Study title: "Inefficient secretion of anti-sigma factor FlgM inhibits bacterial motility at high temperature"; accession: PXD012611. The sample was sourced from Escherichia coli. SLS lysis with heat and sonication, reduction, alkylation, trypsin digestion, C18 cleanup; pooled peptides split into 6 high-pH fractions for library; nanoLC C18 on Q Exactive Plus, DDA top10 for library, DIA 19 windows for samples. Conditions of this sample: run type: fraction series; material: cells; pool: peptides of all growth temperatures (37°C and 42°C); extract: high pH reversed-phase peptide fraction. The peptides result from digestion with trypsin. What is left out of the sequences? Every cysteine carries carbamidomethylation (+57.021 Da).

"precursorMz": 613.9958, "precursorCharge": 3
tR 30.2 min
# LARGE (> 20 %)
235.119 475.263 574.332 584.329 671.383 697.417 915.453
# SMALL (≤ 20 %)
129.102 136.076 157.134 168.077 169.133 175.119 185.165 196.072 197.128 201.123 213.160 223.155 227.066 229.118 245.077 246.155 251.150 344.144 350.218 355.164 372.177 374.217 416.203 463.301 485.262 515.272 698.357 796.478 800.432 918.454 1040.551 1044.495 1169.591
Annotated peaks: y1 175.119, y2 246.155, y3 374.217, y4 475.263, y5 574.332, y6 671.383, y7 800.432, y8 915.453, y9 1044.495, b2 235.119, b3 372.177, b4 485.262, b5 584.329, b6 697.417, b7 796.478, b9 1040.551, b10 1169.591, int PV-CO 169.133, int IV-CO 185.165, int PV 197.128, int VT 201.123, int IV 213.160, int HI-CO 223.155, int ED-H2O 227.066, int VE 229.118, int ED 245.077, int HI 251.150, int VED 344.144, int HIV 350.218, int HIVI 463.301
Hits:
1. PHHIVIVEDEPVTQAR (prob. 99%)
Modifications: none
Formula: C81H130N24O25
Calculated mass: 1838.9639 Da
Explained intensity: 86%
Bond coverage: 14 of 15
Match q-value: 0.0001
Protein: TorCAD operon transcriptional regulatory protein TorR (torR, P58357)
Protein's organism: Escherichia coli
Residues the ladder does not order: P1-H2